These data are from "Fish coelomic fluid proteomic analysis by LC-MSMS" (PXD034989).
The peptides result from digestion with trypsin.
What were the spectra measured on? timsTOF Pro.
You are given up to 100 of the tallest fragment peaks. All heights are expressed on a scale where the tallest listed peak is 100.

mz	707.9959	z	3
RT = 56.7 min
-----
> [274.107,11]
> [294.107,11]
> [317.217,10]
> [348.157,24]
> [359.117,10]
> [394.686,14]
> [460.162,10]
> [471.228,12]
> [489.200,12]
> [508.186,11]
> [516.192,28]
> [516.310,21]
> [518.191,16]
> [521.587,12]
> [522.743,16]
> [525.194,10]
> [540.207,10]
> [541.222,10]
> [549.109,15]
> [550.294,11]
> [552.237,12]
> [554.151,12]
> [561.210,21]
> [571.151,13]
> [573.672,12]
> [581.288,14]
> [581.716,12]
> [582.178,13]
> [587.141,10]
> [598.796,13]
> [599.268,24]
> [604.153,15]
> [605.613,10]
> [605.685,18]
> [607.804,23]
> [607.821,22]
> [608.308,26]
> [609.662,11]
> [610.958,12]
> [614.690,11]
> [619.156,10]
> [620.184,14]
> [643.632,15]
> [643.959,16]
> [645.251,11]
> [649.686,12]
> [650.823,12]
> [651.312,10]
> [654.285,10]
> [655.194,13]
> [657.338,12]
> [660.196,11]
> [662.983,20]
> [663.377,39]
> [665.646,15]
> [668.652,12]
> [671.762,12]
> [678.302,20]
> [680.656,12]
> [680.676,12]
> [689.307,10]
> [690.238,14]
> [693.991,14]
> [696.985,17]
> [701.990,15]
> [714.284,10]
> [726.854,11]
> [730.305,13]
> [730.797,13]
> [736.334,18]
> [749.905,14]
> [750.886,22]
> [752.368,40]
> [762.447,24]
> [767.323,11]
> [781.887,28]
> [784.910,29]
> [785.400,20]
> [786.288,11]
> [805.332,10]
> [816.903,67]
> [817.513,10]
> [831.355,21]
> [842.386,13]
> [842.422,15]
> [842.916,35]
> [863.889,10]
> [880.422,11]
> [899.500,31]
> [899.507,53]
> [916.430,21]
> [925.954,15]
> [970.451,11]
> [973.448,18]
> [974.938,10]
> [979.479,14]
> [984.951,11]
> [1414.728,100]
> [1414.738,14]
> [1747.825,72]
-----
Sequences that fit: {"TGDTDAM[Oxidation]TVDAEHVFQAGLK": "high"}
PTMs: oxidation on M7
Formula: C89H140N24O34S
Calculated mass: 2120.9684 Da
Error: -1.2 ppm
Bonds covered: 13 of 19
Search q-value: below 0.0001
Protein match: Serotransferrin (TF, Q8JHD1)
Residues: 64-83
Measured neutral mass: 2120.966 Da
Order taken from the database: T1-D3, A11-E12, Q16-A17, G18-K20
Annotated peaks:
| m/z | ion |
|---|---|
| 274.107 | b3 |
| 317.217 | y3 |
| 348.157 | int(M[Oxidation]TV) |
| 516.310 | y5 |
| 550.294 | y10++ |
| 561.210 | b6 |
| 598.796 | y11-H2O++ |
| 607.804 | y11++ |
| 608.308 | y11++ M+1 |
| 657.338 | y12++ |
| 663.377 | y6 |
| 671.762 | b13-H2O++ |
| 690.238 | b7-H2O |
| 701.990 | p-H2O+++ |
| 730.305 | b14++ |
| 762.447 | y7 |
| 816.903 | y15++ |
| 899.507 | y8 |
| 916.430 | y17-NH3++ |
| 973.448 | y18-H2O++ |
| 1414.728 | y13 |
| 1747.825 | y16 |